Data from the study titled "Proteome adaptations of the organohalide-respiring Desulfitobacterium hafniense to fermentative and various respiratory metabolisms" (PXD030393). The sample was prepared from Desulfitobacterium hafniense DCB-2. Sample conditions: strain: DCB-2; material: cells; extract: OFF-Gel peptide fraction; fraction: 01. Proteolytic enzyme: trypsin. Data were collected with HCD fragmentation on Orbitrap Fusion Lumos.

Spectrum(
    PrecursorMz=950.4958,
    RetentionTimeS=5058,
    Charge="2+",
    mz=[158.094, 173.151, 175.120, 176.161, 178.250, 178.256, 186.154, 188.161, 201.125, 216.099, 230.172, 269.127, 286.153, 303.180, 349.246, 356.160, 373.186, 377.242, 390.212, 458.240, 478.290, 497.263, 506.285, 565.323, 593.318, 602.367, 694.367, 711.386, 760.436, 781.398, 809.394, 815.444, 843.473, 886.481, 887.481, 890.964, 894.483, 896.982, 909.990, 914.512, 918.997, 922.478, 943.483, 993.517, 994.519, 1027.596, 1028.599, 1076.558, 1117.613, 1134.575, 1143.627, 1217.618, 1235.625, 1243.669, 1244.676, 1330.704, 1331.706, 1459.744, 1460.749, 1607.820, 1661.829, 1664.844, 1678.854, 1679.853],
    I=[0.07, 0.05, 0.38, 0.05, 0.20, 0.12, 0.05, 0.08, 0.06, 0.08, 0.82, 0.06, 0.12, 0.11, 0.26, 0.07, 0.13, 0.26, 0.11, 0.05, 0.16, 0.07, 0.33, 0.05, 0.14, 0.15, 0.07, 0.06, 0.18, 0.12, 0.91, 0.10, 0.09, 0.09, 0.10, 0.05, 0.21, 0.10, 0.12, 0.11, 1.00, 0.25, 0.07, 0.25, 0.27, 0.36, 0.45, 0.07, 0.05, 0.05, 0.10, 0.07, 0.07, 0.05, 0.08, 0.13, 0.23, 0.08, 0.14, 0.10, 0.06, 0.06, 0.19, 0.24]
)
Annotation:
y1 +R	175.120
y2 +Q	303.180
y3 +S	390.212
y5 +VI	602.367
y7 +GT	760.436
b1 +[+229.1629]-F	377.242
b2 +E	506.285
b3 +S	593.318
b4 +T	694.367
b5 +D	809.394
b6 +I	922.478
b7 +A	993.517
y1-NH3	158.094
y2-NH3	286.153
y3-NH3	373.186
y8-CH4SO	843.473
y9-CH4SO	914.512
y10-CH4SO	1027.596
y12-CH4SO	1243.669
y13-CH4SO	1330.704
y14-CH4SO	1459.744
b8-CH4SO	1076.558
a1	349.246
a2	478.290
a3	565.323
a5	781.398
a6	894.483
whole tag	230.172
b7 M+1	994.519
y10-CH4SO M+1	1028.599
Sequences that fit:
- [+229.1629]-FESTDIAM[+15.9949]GTVISQR (0.99)
Monoisotopic mass: 1898.9611 Da
Precursor error: +8.4 ppm
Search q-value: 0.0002
From protein: FAD:protein FMN transferase (Dhaf_1499, B8FP26)
Taxon: Desulfitobacterium hafniense
Measured neutral mass: 1898.977 Da